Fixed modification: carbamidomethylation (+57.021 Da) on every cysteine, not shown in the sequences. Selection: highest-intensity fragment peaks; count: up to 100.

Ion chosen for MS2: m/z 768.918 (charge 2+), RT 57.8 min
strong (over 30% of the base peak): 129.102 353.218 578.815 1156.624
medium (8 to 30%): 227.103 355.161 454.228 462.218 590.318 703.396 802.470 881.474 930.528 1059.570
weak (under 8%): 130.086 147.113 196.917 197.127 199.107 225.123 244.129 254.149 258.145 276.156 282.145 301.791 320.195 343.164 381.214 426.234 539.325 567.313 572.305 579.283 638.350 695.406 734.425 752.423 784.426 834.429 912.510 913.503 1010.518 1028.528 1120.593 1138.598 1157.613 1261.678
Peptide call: [Gln->pyro-Glu]-QLGVPEQVLKGEEK 99%
Intensity explained: 88% | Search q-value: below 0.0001 | Organism: Sordaria macrospora | Precursor neutral mass: 1535.821 Da | Residues whose order the peaks leave open: Q1-L2, G11-E12
Annotation:
- y1-H2O, 129.102
- y1-NH3, 130.086
- y1, 147.113
- a2, 197.127
- int PE-CO, 199.107
- b2, 225.123
- int PE, 227.103
- a3, 254.149
- y2-H2O, 258.145
- y2, 276.156
- b3, 282.145
- a4, 353.218
- int PEQ, 355.161
- b4, 381.214
- int VPEQ, 454.228
- y4, 462.218
- int PEQVL, 567.313
- y5-H2O, 572.305
- y10²⁺, 578.815
- y5, 590.318
- int PEQVLK, 695.406
- y6, 703.396
- y7, 802.470
- b8, 834.429
- y8-H2O, 912.510
- y8-NH3, 913.503
- y8, 930.528
- y9, 1059.570
- y10, 1156.624
- b12, 1261.678

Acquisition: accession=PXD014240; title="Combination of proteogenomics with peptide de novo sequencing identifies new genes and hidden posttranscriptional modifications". Sample source (organism): Sordaria macrospora. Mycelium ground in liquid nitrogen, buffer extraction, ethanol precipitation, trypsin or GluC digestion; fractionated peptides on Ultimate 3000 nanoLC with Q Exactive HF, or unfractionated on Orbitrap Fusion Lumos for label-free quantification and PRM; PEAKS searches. Sample details: strain: R19027 (wild type); genotype: wild type; genome: PRJNA391581; material: mycelium; time: 7 days; medium: BMM liquid medium; method: trypsin digestion, pH 8. Cleaved with trypsin.